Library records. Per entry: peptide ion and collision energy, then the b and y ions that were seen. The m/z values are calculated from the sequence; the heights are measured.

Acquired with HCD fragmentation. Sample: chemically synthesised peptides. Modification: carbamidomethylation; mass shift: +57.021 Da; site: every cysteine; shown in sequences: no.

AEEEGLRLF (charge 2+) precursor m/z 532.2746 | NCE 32
166.086 [17%] "y1"
201.087 [100%] "b2"
274.681 [1%] "y4++"
279.170 [8%] "y2"
303.192 [2%] "y5++"
330.130 [16%] "b3"
367.713 [1%] "y6++"
393.193 [2%] "b7++"
432.235 [1%] "y7++"
435.271 [31%] "y3"
449.735 [1%] "b8++"
459.172 [2%] "b4"
496.756 [1%] "y8++"
516.194 [1%] "b5"
548.355 [12%] "y4"
605.377 [84%] "y5"
629.278 [1%] "b6"
734.420 [53%] "y6"
785.379 [7%] "b7"
863.462 [85%] "y7"
898.463 [2%] "b8"
992.505 [4%] "y8"

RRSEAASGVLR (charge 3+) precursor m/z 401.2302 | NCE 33
157.108 [15%] "b2++"
175.119 [100%] "y1"
265.146 [33%] "b4++"
288.203 [16%] "y2"
300.664 [8%] "b5++"
336.183 [6%] "b6++"
379.699 [8%] "b7++"
387.271 [11%] "y3"
408.210 [69%] "b8++"
457.744 [45%] "b9++"
514.286 [12%] "b10++"
523.291 [17%] "y10++"
531.325 [75%] "y5"
602.362 [40%] "y6"
673.399 [20%] "y7"
802.442 [10%] "y8"
815.412 [9%] "b8"
889.474 [10%] "y9"

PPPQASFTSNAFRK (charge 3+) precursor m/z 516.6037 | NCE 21
147.113 [4%] "y1"
195.113 [14%] "b2"
261.163 [1%] "y4++"
318.185 [4%] "y5++"
361.701 [10%] "y6++"
412.225 [8%] "y7++"
450.282 [10%] "y3"
485.759 [2%] "y8++"
491.261 [6%] "b5"
521.319 [9%] "y4"
564.793 [4%] "y10++"
578.293 [8%] "b6"
635.362 [12%] "y5"
677.349 [100%] "y12++"
701.349 [5%] "b13++"
722.394 [16%] "y6"
725.362 [11%] "b7"
725.875 [59%] "y13++"
823.442 [6%] "y7"
826.409 [6%] "b8"
913.441 [1%] "b9"
970.510 [2%] "y8"

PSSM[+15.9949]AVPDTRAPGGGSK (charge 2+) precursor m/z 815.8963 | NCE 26
419.159 [6%] "b4"
490.197 [15%] "b5"
502.262 [11%] "y6"
589.265 [54%] "b6"
680.338 [2%] "y14++"
723.854 [14%] "y15++"
742.844 [5%] "b16++"
767.370 [7%] "y16++"
801.345 [18%] "b8"
830.448 [37%] "y9"
1042.528 [100%] "y11"
1129.531 [6%] "b11"
1141.596 [5%] "y12"
1212.633 [5%] "y13"

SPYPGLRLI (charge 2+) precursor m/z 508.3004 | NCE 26
132.102 [1%] "y1"
185.092 [22%] "b2"
245.186 [1%] "y2"
334.726 [21%] "y6++"
348.155 [23%] "b3"
386.211 [1%] "b7++"
401.287 [1%] "y3"
416.258 [25%] "y7++"
442.753 [1%] "b8++"
445.208 [2%] "b4"
464.784 [7%] "y8++"
502.230 [1%] "b5"
514.371 [1%] "y4"
571.393 [9%] "y5"
615.314 [1%] "b6"
668.445 [100%] "y6"
771.415 [1%] "b7"
831.509 [18%] "y7"
884.499 [1%] "b8"
928.561 [1%] "y8"

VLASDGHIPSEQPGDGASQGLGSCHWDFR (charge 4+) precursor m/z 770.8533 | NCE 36
175.119 [25%] "y1"
213.160 [28%] "b2"
322.187 [100%] "y2"
532.722 [6%] "y8++"
616.269 [6%] "y17+++"
617.775 [7%] "y10++"
623.294 [15%] "y4"
680.336 [32%] "b7"
760.353 [16%] "y5"
793.420 [26%] "b8"
875.374 [6%] "y16++"
923.900 [9%] "y17++"
1064.437 [36%] "y8"
1106.548 [6%] "b11"
1144.493 [6%] "y21++"
1234.542 [24%] "y10"
1362.601 [6%] "y11"

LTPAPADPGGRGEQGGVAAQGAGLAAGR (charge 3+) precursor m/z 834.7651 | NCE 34
175.119 [2%] "y1"
215.139 [4%] "b2"
232.140 [1%] "y2"
303.178 [1%] "y3"
312.192 [1%] "b3"
374.215 [3%] "y4"
383.229 [1%] "b4"
487.299 [1%] "y5"
544.320 [4%] "y6"
615.357 [3%] "y7"
672.379 [12%] "y8"
763.398 [1%] "b8"
800.437 [6%] "y9"
870.448 [1%] "y20++"
871.474 [7%] "y10"
918.975 [100%] "y21++"
942.512 [6%] "y11"
976.488 [4%] "y22++"
1012.007 [2%] "y23++"
1041.580 [1%] "y12"
1060.533 [23%] "y24++"
1096.052 [5%] "y25++"
1144.578 [8%] "y26++"
1155.623 [1%] "y14"
1283.682 [1%] "y15"
1469.745 [1%] "y17"

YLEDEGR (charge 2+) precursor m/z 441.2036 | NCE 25
175.119 [1%] "y1"
232.140 [4%] "y2"
277.155 [22%] "b2"
303.130 [1%] "y5++"
359.672 [4%] "y6++"
361.183 [10%] "y3"
406.197 [2%] "b3"
476.210 [16%] "y4"
521.224 [1%] "b4"
605.253 [100%] "y5"
650.267 [1%] "b5"
718.337 [23%] "y6"

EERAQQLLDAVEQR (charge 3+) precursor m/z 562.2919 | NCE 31
175.119 [5%] "y1"
266.148 [3%] "y4++"
303.178 [18%] "y2"
307.648 [2%] "b5++"
371.678 [17%] "b6++"
415.194 [4%] "b3"
428.220 [9%] "b7++"
432.220 [19%] "y3"
484.762 [1%] "b8++"
486.231 [2%] "b4"
531.289 [24%] "y4"
542.275 [3%] "b9++"
577.794 [1%] "b10++"
602.326 [41%] "y5"
614.289 [15%] "b5"
713.892 [1%] "y12++"
717.353 [100%] "y6"
742.348 [46%] "b6"
830.437 [44%] "y7"
855.432 [34%] "b7"
943.521 [9%] "y8"
968.516 [3%] "b8"
1083.543 [4%] "b9"
1154.580 [2%] "b10"